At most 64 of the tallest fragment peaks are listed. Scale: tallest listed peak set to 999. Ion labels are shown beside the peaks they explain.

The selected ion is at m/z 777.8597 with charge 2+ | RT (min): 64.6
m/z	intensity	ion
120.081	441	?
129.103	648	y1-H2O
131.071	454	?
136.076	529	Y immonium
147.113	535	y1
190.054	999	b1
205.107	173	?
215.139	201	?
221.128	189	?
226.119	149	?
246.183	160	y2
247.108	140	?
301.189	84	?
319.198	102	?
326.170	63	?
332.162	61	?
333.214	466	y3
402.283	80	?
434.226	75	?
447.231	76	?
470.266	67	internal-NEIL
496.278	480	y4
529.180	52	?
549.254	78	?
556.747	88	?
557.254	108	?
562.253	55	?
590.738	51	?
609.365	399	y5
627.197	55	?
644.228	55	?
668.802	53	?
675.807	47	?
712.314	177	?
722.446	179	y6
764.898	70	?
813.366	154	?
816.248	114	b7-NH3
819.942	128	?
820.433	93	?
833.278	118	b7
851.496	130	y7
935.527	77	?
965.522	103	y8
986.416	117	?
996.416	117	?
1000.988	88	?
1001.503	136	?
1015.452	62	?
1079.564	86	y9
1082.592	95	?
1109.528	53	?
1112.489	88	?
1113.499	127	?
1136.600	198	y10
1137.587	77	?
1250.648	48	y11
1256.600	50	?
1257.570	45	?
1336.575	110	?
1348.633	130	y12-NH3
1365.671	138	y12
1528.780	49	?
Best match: (ac)-M(ox)DNGNNEILYSVK
Confidence in the match: 99%
Runners-up: none in contention
Mods: acetylation on the N-terminus and oxidation on M1
Molecular formula: C65H103N17O25S
Monoisotopic mass: 1553.7032 Da
Mass error: +1.1 ppm
Matched intensity: 53%
Cleavages seen: 12 of 12
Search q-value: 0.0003
Protein: Long-chain-fatty-acid--CoA ligase (PF3D7_0525100, Q8I3L4)
Residues: 1-13
Observed mass: 1553.705 Da
Stretches of unproven order: none

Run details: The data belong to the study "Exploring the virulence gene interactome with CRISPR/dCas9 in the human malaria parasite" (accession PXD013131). The sample originates from Plasmodium falciparum 3D7. Sample details: strain: 3D7. The protease used was trypsin. The instrument was Q Exactive HF-X, and the fragmentation method was HCD.